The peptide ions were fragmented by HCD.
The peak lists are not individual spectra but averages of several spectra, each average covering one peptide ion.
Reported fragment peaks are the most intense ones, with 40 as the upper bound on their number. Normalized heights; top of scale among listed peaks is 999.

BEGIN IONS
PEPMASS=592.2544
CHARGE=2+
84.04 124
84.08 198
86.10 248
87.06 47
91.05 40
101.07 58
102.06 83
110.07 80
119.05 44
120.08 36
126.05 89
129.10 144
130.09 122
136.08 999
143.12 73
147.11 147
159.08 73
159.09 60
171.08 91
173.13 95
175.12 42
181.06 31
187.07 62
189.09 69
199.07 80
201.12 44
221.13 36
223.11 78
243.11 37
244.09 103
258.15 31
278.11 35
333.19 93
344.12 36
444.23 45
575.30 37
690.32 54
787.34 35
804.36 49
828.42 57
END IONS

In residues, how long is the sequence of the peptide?
Peptide length = 9 residues.

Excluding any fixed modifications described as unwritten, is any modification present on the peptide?
No, none.

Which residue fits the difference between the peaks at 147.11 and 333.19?
It works out to 186.08, which fits tryptophan (W) (residue mass 186.08).

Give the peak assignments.
- 136.08: imm Y
- 84.08: imm K-NH3
- 147.11: y1
- 129.10: y1-H2O
- 84.04: imm E-H2O
- 130.09: y1-NH3
- 333.19: y2
- 102.06: a1
- 199.07: b2-H2O
- 189.09: a2
- 159.09: imm W
- 101.07: imm Q
- 690.32: y5
- 804.36: y6
- 87.06: imm N
- 444.23: y3-NH3
- 243.11: int NQ
- 575.30: y4
- 344.12: int NDN
- 278.11: int YN
- 787.34: y6-NH3

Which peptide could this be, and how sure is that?
ESYNDNQWK
Assignment confidence: confident, 99%